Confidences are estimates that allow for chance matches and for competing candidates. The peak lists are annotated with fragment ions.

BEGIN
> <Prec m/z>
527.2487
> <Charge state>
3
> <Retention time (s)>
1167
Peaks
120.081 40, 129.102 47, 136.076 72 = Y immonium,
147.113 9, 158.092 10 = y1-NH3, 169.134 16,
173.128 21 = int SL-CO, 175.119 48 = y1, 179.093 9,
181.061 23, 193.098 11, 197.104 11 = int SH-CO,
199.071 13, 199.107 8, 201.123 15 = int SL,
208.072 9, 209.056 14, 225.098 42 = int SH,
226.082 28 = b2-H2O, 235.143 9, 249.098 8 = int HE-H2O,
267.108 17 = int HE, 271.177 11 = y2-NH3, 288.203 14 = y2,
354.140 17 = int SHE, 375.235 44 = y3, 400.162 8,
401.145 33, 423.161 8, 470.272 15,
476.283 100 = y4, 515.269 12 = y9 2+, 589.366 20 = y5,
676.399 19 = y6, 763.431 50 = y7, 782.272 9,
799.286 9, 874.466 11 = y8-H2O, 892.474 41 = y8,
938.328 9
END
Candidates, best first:
* ENGYSHESSLTSLR	very strong
Chemical formula: C65H102N20O26 | Theoretical neutral mass: 1578.7274 Da | Matched intensity: 67% | Cleavages seen: 9 of 13 | Precursor neutral mass: 1578.724 Da

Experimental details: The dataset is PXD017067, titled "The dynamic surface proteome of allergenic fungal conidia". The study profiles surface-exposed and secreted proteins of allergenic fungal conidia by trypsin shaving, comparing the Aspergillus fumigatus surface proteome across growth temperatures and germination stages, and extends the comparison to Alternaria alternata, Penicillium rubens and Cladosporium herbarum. Experimental condition: organism: Alternaria alternata; material: resting conidia. The protease here was trypsin. The instrument was Q Exactive.